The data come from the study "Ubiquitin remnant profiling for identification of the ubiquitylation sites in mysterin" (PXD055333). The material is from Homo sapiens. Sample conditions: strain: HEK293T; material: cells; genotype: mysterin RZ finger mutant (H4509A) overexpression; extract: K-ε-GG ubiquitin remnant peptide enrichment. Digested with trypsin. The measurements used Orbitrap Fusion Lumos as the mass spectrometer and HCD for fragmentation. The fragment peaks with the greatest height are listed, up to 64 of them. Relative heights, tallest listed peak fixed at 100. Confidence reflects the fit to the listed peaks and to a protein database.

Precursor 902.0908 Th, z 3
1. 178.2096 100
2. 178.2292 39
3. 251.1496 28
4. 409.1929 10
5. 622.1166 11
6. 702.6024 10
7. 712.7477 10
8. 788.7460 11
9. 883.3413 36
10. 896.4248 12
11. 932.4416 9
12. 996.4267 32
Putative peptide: LHTIEQAWEQETK[GG]LGNESSM[Oxidation]DK
Match probability: 0.60
Next best: another sequence or form (0.40)
Neutral mass: 2703.251 Da
Matched peaks: y8 at 883.34, y9 +L at 996.43, b2 +LH at 251.15, precursor-NH3^3+ at 896.42